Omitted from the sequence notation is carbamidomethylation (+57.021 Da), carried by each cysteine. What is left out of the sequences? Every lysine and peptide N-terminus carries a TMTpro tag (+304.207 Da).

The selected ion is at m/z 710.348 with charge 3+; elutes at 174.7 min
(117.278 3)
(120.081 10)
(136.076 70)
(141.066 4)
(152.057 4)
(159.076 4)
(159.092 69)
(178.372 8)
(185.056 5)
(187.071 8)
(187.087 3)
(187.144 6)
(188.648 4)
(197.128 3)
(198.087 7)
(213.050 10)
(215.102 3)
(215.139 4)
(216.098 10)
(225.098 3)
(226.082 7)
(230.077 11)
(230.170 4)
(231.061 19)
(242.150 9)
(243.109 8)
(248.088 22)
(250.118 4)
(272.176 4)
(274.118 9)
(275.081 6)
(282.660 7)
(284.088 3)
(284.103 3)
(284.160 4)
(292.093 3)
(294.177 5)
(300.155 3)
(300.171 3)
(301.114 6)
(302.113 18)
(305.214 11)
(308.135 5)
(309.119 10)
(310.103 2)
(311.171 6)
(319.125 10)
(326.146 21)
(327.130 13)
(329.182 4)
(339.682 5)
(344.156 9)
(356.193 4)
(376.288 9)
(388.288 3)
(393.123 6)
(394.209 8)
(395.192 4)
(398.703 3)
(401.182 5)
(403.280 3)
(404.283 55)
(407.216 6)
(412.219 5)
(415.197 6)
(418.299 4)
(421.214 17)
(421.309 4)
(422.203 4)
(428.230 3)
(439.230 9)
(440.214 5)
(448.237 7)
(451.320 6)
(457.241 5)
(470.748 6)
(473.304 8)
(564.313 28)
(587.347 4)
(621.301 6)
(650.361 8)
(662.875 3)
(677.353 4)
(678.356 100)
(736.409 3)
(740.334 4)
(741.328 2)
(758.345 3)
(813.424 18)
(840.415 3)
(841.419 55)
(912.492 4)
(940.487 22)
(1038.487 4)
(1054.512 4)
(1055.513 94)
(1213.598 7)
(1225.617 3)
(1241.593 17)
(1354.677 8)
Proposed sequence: VCNYVDWIQNTIADN
ID confidence: very strong, 99%
Alternative assignments: none in contention
Modified residues: only the fixed ones; Molecular formula: C87[13C]7H142N22[15N]2O30S; Theoretical neutral mass: 2128.0220 Da; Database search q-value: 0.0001; From protein: Anionic trypsin-2 (Prss2, P07146); Order not fixed by the main ion series: Q9-I12, D14-N15
Peak identities: 136.076: Imm-Y, 159.076: int. AD-CO, 159.092: Imm-W, 187.071: int. AD, 187.144: int. TI-CO, 197.128: int. TI-H2O, 198.087: int. NT-H2O, 215.102: int. VD, 215.139: int. TI, 216.098: int. NT, 230.077: y2-H2O, 231.061: y2-NH3, 242.150: int. IQ, 243.109: int. QN, 248.088: y2, 272.176: int. WI-CO, 274.118: int. DW-CO, 275.081: int. CN, 300.155: int. IAD, 300.171: int. WI, 301.114: y3-H2O, 302.113: int. DW, 305.214: tag ion, 311.171: int. NTI-H2O, 319.125: y3, 326.146: int. QNT-H2O, 329.182: int. NTI, 344.156: int. QNT, 356.193: int. IQN, 376.288: a1, 401.182: int. VDW, 404.283: b1, 415.197: int. DWI, 428.230: int. WIQ, 457.241: int. IQNT, 564.313: b2, 650.361: a3, 678.356: b3, 813.424: a4, 841.419: b4, 912.492: a5, 940.487: b5, 1038.487: b6-NH3, 1055.513: b6, 1213.598: a7, 1241.593: b7, 1354.677: b8

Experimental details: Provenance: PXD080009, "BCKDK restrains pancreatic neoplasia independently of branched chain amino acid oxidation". Sample organism: Mus musculus. Conditions of this sample: material: pancreas tissue; extract: phosphopeptide enrichment (Fe-NTA). Digestion: trypsin. Acquisition: HCD on Orbitrap Fusion Lumos.